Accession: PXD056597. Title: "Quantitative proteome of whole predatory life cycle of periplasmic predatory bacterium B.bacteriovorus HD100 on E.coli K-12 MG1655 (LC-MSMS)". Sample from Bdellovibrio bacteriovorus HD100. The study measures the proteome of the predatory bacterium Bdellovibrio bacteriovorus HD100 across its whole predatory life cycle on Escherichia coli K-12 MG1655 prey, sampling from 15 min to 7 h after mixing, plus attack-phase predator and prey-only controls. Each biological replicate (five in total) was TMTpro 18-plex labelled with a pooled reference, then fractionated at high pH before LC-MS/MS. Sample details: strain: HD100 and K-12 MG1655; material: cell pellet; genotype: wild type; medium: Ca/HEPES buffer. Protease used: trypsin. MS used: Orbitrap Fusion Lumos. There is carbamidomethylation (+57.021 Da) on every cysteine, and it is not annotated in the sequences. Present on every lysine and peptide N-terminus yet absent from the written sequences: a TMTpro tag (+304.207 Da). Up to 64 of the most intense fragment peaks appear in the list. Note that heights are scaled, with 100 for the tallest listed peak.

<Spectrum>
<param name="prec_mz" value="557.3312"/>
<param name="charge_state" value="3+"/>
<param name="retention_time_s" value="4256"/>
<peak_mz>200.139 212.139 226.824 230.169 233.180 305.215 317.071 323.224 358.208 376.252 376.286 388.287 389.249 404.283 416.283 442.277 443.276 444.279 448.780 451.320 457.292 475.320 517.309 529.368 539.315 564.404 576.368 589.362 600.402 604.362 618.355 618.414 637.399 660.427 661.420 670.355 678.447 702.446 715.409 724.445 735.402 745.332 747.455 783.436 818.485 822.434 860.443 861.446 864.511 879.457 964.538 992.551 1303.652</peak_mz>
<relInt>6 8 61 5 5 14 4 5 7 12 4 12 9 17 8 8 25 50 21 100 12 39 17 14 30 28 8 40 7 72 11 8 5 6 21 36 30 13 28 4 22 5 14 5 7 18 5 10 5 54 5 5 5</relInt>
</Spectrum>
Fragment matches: {"y1 +K": 451.320, "y2 +L": 564.404, "y3 +N": 678.447, "b1 +A": 376.252, "b2 +V": 475.320, "b3 +E": 604.362, "b4 +M": 735.402, "b5 +S": 822.434, "b6 +G": 879.457, "y3-NH3": 661.420, "b6-H2O": 861.446, "a3": 576.368, "cleaved tag": 305.215}
Assignment: AVEMSGLNLK, firm
Share of listed intensity explained: 44%
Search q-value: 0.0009
Protein: Transcriptional regulator, LysR family (Bd1745, Q6MM93)
Taxon: Bdellovibrio bacteriovorus
Precursor neutral mass: 1668.972 Da